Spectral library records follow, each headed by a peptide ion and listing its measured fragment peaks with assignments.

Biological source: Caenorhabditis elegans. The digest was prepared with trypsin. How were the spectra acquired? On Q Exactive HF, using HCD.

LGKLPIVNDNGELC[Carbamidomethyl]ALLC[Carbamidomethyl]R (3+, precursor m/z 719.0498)
159.092 68
169.097 10
183.112 11
183.149 11
186.123 9
201.123 10
211.143 10
228.134 10
233.093 10
251.103 16
252.133 10
258.123 13
279.098 62
298.104 9
299.210 9 b3
333.192 100
335.150 9 y2
345.157 12 internal-LC[Carbamidomethyl]A
348.119 30
366.131 11
385.173 16
386.168 10
387.152 14
391.161 12
394.283 9 b4-H2O
404.229 67
412.294 17 b4
448.233 18 y3
503.297 12
561.317 16 y4
573.233 10
604.343 16
632.357 38 y5
701.332 43
740.316 11
790.429 30
792.387 70 y6
847.446 95
905.471 32 y7
960.529 26
1031.558 16
1091.536 12 y9
Posterior probability: 99%

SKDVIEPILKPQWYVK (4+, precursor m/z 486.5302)
136.075 23 imm(Y)
147.113 32 y1
159.091 35 imm(W)
173.128 20
181.097 8
183.149 80 internal-PI-CO
187.108 7 internal-DV-CO
195.113 7
196.145 5
198.123 5 b2-H2O
199.180 31 internal-IL-CO
201.123 16
209.092 5
211.144 57 internal-PI
215.102 7 internal-DV
216.134 10 b2
226.118 9 internal-PQ
227.174 8 internal-IL
228.756 8
242.187 33 internal-LK
244.165 5
246.181 17 y2
258.162 25
294.181 6
313.154 5 b3-H2O
324.226 7 internal-PIL
328.188 7 internal-DVI
331.161 27 b3
371.192 23
392.228 5
402.236 7 a4
410.718 7 y6++
412.199 19 internal-PQW
424.587 18 y10+++
430.229 60 b4
442.192 10
474.772 6 y7++
515.326 34
543.317 32 b5
544.314 8
559.274 6
575.262 21 internal-PQWY
587.851 7 y9++
595.323 18 y4
614.399 21
615.855 8
636.377 31 y10++
642.391 7
674.327 8 internal-PQWYV
691.894 6 y11-H2O++
800.478 8
820.433 100 y6
948.542 10
1061.612 29 y8
Posterior probability: 99%

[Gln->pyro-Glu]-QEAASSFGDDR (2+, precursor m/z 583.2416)
86.097 8
110.072 9
143.082 8 internal-AA
159.076 6 internal-AS
175.119 35 y1
178.053 12
213.087 6 a2
217.592 6
241.082 13 b2
284.124 19 a3
290.147 50 y2
312.120 100 b3
355.161 8 a4
383.155 27 b4
443.517 7
462.195 34 y4
498.298 8
609.263 28 y5
696.291 42 y6
783.328 65 y7
Posterior probability: 99%

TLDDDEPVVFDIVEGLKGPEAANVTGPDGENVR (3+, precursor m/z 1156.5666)
245.077 5 internal-DE
296.197 7 internal-PVV
330.166 9 b3
346.086 8 internal-DDD
427.185 4 b4-H2O
443.262 4 internal-PVVF
445.192 8 b4
475.133 5 internal-DDDE
542.206 5 b5-H2O
558.291 6 internal-PVVFD
560.220 9 b5
574.296 41 y5
653.246 7
671.252 19 b6-H2O
671.367 6
689.261 7 b6
770.440 5
786.353 5
787.379 5
843.394 24 y8
855.932 6 y17++
940.968 7 y19++
944.449 26 y9
945.440 17
1006.001 5
1043.516 8 y10
1055.026 7 y21++
1069.601 5
1111.567 7 y22++
1169.078 5 y23++
1228.592 7 y12
1242.613 17 y24++
1292.142 13 y25++
1292.667 21
1299.620 6 y13
1300.633 7 y13 iso1
1390.214 48 b27++
1390.716 100 b27++ iso1
1455.242 14
1512.766 8
1525.737 8 y15
1526.716 7
1570.271 6
1582.752 41 y16
1583.743 44 y16 iso1
1627.306 7 y31++
1627.771 27
1710.789 7
1711.871 7
1712.823 7
1880.915 7 y19
2010.958 13
Posterior probability: 99%